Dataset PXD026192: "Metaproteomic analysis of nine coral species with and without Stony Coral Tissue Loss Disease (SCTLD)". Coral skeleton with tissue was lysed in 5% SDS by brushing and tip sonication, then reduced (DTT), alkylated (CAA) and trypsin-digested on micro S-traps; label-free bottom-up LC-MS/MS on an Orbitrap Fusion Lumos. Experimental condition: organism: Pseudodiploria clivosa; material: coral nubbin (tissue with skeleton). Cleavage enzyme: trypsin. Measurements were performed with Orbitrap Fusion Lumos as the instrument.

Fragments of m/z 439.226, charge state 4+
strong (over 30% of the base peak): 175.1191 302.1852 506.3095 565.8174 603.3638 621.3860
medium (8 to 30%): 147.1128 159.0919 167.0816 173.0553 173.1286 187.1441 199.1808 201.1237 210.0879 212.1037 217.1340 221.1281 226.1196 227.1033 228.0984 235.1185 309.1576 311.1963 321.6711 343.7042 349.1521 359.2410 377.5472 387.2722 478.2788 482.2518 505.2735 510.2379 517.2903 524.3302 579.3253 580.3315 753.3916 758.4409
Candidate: EGEPPNPGAFHPHVLR
Confidence: 90%
Modifications: none
Calculated mass: 1752.8696 Da
Share of listed intensity explained: 36%
Cleavages seen: 7 of 15
Neutral mass: 1752.875 Da
Residues the ladder does not order: E1-N6, G8-F10, V14-L15
Interpreted peaks: y1 175.1191, internal PGA 226.1196, internal PPN 309.1576, y5^2 311.1963, y10^3 377.5472, y3 387.2722, y9^2 517.2903, y4 524.3302, y10^2 565.8174, y5 621.3860, y6 758.4409